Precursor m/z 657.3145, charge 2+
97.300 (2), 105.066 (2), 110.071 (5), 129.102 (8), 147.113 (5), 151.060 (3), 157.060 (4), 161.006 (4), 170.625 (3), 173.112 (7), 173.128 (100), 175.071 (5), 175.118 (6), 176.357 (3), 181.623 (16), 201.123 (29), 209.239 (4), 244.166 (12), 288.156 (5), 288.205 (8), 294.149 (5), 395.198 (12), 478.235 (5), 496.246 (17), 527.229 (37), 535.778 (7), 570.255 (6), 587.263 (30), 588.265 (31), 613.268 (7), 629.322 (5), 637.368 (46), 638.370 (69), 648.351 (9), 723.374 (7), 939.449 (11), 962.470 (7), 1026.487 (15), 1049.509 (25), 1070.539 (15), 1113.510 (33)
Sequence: SISSSENITTM[Oxidation]K
Estimated probability: 99%
Modifications: oxidation on M11
Elemental formula: C52H92N14O23S
Calculated mass: 1312.6180 Da
Intensity explained: 44%
Backbone bonds with an ion: 8 of 11
Stretches of unproven order: S1-I2, S5-E6, N7-I8
Ions assigned:
- y1-H2O, 129.102
- y1, 147.113
- a2, 173.128
- b2, 201.123
- b3, 288.156
- y2, 294.149
- y3, 395.198
- y4-H2O, 478.235
- y4, 496.246
- y6, 723.374
- y8, 939.449
- y9, 1026.487
- y10-CH4SO, 1049.509
- y10, 1113.510

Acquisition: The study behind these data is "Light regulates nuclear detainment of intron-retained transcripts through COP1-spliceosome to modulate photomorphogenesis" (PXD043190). The sample analysed here came from Arabidopsis thaliana. The enzyme used for digestion was trypsin. Peptides were fragmented with HCD and the spectra were recorded on Orbitrap Fusion.